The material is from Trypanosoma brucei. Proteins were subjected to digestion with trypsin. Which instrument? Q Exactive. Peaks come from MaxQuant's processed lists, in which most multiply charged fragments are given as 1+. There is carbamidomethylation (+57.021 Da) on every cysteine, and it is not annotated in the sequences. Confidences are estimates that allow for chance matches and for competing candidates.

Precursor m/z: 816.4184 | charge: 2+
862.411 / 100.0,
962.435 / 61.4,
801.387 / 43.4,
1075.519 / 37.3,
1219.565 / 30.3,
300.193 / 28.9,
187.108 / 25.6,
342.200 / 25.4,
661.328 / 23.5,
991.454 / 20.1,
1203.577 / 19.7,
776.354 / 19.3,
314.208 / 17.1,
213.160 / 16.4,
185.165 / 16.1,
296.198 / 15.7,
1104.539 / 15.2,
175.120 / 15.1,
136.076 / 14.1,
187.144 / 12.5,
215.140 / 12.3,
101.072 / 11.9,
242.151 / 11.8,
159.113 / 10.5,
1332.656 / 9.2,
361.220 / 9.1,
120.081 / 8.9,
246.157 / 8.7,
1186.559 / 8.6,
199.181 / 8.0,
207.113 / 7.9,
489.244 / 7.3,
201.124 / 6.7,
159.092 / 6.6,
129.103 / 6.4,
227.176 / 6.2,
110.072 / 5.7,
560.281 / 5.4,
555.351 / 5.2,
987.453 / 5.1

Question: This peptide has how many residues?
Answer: Length: 15 residues.

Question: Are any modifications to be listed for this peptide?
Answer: No reportable modification.

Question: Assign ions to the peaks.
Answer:
| m/z | ion |
|---|---|
| 175.120 | y1 |
| 361.220 | y3 |
| 862.411 | y8 |
| 991.454 | y9 |
| 1104.539 | y10 |
| 1219.565 | y11 |
| 1332.656 | y12 |
| 187.108 | b2 |
| 300.193 | b3 |
| 159.113 | a2 |

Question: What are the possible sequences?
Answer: SVLIDLEPGTMDSVR (prob. 99%)

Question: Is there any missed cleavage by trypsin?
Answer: Zero missed sites.

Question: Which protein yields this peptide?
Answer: Tubulin beta chain (TB927.1.2330, Q4GYY6), residues 63 to 77.

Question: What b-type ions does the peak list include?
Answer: b2 and b3.